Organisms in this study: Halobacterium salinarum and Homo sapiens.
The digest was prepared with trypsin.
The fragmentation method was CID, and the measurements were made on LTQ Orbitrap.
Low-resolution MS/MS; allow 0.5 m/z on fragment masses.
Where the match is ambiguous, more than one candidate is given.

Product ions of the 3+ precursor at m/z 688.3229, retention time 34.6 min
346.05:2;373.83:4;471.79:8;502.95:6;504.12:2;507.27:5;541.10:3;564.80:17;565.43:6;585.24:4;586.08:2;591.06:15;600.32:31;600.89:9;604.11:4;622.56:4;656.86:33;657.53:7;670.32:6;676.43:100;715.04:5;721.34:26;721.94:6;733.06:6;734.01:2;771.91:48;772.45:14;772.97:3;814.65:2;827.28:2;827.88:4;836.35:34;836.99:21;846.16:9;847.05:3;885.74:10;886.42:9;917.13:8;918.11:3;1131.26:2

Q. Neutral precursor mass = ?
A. Mass (neutral) 2061.947 Da, computed as (m/z − 1.00728) × 3.

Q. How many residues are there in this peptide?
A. Residue count: 18.

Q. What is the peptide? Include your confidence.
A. EYVETELADATEHASELR [99%]

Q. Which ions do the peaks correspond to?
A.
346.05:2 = unknown;373.83:4 = unknown;471.79:8 = y8^2+;502.95:6 = unknown;504.12:2 = unknown;507.27:5 = y9^2+;541.10:3 = unknown;564.80:17 = y10^2+;565.43:6 = unknown;585.24:4 = unknown;586.08:2 = unknown;591.06:15 = y16^3+;600.32:31 = y11^2+;600.89:9 = unknown;604.11:4 = unknown;622.56:4 = unknown;656.86:33 = y12^2+;657.53:7 = unknown;670.32:6 = unknown;676.43:100 = b12^2+;715.04:5 = unknown;721.34:26 = y13^2+;721.94:6 = unknown;733.06:6 = unknown;734.01:2 = unknown;771.91:48 = y14^2+;772.45:14 = unknown;772.97:3 = unknown;814.65:2 = unknown;827.28:2 = unknown;827.88:4 = unknown;836.35:34 = y15^2+;836.99:21 = unknown;846.16:9 = unknown;847.05:3 = unknown;885.74:10 = y16^2+;886.42:9 = unknown;917.13:8 = unknown;918.11:3 = unknown;1131.26:2 = unknown

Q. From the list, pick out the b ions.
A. b12.

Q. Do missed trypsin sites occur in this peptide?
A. Zero missed sites.

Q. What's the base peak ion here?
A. That peak, m/z 676.43, is b12^2+: the first 12 residues (EYVETELADATE), charge 2+.